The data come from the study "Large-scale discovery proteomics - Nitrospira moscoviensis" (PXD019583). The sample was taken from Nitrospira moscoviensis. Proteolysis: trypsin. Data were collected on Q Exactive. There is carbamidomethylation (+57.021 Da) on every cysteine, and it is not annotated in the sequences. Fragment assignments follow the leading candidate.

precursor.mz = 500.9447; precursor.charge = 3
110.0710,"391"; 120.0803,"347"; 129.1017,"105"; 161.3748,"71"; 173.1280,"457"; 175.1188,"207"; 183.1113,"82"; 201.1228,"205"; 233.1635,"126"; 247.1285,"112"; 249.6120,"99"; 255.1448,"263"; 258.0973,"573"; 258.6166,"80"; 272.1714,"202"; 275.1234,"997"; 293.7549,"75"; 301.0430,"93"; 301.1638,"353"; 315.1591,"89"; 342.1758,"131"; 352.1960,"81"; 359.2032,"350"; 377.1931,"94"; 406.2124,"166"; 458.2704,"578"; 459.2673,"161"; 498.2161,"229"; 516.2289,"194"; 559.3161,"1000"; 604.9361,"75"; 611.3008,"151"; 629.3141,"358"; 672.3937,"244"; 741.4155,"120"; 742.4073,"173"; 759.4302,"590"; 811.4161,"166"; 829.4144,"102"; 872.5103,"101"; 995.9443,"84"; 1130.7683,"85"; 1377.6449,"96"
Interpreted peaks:
- y5, 559.3161
- b2, 275.1234
- y7, 759.4302
- y4, 458.2704
- SI-CO internal, 173.1280
- immonium H, 110.0710
- b6, 629.3141
- y3, 359.2032
- y2-NH3, 255.1448
- y6, 672.3937
- b5-H2O, 498.2161
- y1, 175.1188
- SI internal, 201.1228
- y2, 272.1714
- b5, 516.2289
- b7, 742.4073
- b8-H2O++, 406.2124
- b8-H2O, 811.4161
- b6-H2O, 611.3008
- y3-NH3, 342.1758
- y7-H2O, 741.4155
- a2, 247.1285
- b8, 829.4144
- y8, 872.5103
- b5-H2O++, 249.6120
- b6++, 315.1591
- SI-H2O internal, 183.1113
- b5++, 258.6166
Candidate peptides:
1. HHPGSILSLTVSPR - secure, 99%
Elemental formula: C66H109N21O19
Calculated monoisotopic mass: 1499.8209 Da
Precursor error: -5.7 ppm
Bond coverage: 10 of 13
Source protein: Putative 23S rRNA methyltransferase RlmB (NITMOv2_3165, A0A0K2GFD9)
Residues: 46-59
Organism: Nitrospira moscoviensis
Measured neutral mass: 1499.812 Da